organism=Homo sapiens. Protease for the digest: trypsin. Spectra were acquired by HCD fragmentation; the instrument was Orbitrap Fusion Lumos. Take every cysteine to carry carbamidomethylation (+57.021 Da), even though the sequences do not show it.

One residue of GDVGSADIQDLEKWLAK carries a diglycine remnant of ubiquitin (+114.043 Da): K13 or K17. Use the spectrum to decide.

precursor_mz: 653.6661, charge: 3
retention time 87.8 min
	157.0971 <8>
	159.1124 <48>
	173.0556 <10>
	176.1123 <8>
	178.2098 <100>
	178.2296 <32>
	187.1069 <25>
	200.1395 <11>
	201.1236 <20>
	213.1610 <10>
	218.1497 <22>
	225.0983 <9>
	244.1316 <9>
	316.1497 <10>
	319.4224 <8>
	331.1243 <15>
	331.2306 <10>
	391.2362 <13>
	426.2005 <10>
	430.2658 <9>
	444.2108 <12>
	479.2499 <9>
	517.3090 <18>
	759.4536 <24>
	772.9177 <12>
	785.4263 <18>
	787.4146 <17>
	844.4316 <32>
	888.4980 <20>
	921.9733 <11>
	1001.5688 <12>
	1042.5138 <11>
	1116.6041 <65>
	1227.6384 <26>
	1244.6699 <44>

Modification site K13, peptide GDVGSADIQDLEK[+114.0429]WLAK. A modification at K13 accounts for y2 at 218.1497, y3 at 331.2306 and y4 at 517.3090, whereas one at K17 does not.

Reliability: confident
Ion assignments:
157.0971: int VG
173.0556: b2
200.1395: y2-18
201.1236: y2-17
218.1497: y2
244.1316: a3
331.1243: int GSAD
331.2306: y3
517.3090: y4
759.4536: y5
844.4316: y14^2
888.4980: y6
1001.5688: y7
1116.6041: y8
1227.6384: y9-17
1244.6699: y9